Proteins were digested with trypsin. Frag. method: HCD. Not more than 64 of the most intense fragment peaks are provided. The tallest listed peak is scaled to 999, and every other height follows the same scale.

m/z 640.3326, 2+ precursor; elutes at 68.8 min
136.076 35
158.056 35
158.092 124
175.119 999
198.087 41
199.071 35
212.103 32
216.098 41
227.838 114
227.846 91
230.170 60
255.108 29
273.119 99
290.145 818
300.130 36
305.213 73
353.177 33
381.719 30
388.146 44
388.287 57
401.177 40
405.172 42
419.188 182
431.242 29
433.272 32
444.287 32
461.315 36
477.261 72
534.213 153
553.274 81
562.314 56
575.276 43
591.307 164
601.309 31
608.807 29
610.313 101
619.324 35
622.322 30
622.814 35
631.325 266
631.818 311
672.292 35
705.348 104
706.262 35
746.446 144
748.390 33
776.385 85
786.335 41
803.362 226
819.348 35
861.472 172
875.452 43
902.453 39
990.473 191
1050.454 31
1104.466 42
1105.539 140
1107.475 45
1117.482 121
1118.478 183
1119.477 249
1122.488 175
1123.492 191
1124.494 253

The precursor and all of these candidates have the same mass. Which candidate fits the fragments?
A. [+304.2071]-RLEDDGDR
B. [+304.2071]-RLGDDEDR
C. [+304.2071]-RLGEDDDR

Best fit: B
Series b and y, matched ions: 7 for A, 12 for B and 8 for C.

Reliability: 99%
Assignments: 158.09 (y1-NH3), 175.12 (y1), 273.12 (y2-NH3), 290.15 (y2), 305.21 (whole tag), 401.18 (y3-H2O), 419.19 (y3), 431.24 (b5++), 461.32 (b1), 534.21 (y4), 553.27 (b7++), 631.33 (prec-H2O++), 631.82 (prec-NH3++), 706.26 (y6), 746.45 (b4), 819.35 (y7), 861.47 (b5), 1105.54 (b7)